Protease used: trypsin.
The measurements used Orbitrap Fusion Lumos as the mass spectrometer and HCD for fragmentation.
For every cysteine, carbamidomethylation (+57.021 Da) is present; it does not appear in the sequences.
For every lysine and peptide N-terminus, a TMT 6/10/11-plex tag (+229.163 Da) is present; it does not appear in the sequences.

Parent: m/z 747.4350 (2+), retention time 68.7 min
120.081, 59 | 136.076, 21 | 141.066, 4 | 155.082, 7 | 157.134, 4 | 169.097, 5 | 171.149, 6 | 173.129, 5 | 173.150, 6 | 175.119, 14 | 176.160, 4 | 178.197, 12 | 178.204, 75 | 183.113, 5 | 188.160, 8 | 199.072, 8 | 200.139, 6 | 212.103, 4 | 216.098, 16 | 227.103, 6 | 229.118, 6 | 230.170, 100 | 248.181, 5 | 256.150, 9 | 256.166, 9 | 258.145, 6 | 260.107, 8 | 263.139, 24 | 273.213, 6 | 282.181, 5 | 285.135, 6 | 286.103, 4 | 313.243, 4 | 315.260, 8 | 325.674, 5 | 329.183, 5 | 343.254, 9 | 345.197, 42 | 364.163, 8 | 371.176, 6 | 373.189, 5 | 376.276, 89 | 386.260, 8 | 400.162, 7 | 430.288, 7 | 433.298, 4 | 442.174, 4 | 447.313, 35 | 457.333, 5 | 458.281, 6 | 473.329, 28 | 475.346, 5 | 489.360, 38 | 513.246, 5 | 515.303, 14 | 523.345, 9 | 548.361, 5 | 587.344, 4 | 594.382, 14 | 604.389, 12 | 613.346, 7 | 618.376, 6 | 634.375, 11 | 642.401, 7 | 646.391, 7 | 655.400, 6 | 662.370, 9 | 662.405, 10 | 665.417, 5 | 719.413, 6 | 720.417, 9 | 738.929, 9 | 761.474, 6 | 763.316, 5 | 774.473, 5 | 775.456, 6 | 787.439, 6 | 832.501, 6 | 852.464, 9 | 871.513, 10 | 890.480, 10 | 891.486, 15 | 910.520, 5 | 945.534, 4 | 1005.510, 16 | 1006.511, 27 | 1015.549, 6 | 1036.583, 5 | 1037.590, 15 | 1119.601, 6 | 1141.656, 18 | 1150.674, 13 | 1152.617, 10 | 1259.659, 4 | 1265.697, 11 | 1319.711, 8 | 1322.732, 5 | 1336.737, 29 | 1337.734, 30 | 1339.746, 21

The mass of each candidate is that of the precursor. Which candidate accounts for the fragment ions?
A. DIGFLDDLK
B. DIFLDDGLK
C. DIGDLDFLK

DIGFLDDLK, choice A.

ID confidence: very high, 99%
Fragment ions: 376.276 y1, 489.360 y2, 604.389 y3, 719.413 y4, 832.501 y5, 1036.583 y7, 345.197 b1, 458.281 b2, 515.303 b3, 662.370 b4, 775.456 b5, 890.480 b6, 1005.510 b7, 430.288 a2, 634.375 a4, 738.929 parent-NH3(2+), 120.081 immonium F, 230.170 cleaved tag